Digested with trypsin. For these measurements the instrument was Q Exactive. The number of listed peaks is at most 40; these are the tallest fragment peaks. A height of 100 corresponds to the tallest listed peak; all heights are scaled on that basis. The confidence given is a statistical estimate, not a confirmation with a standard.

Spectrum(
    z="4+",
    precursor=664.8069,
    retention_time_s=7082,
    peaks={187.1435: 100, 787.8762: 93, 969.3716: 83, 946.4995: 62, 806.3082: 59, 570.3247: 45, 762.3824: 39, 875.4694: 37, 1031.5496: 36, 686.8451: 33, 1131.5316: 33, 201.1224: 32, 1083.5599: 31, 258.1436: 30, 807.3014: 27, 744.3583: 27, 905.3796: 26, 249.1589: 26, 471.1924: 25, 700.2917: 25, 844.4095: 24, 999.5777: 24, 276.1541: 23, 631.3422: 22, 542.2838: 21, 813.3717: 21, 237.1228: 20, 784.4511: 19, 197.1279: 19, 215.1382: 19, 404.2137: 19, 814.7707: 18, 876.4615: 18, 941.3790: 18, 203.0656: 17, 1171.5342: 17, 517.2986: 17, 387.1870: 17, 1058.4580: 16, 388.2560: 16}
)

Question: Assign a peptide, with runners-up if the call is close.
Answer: GSTM[Oxidation]HFEYISDSTTHALMNLQEK
Certainty: 99%

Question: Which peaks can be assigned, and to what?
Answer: 276.1541 y2+ +EK | 404.2137 y3+ +Q | 517.2986 y4+ +L | 631.3422 y5+ +N | 762.3824 y6+ +M | 875.4694 y7+ +L | 946.4995 y8+ +A | 1083.5599 y9+ +H | 542.2838 y9++ | 686.8451 y12++ +STT | 744.3583 y13++ +D | 787.8762 y14++ +S | 844.4095 y15++ +I | 806.3082 b7+ | 969.3716 b8+ +Y | 258.1436 y2-H2O+ | 387.1870 y3-NH3+ | 905.3796 b8-CH4SO+ | 941.3790 a8+ | 201.1224 IS internal | 203.0656 SD internal

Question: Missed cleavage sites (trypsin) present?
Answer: None were missed.

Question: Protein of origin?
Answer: 6,7-dimethyl-8-ribityllumazine synthase (RIB4, P50861), residues 94 to 116.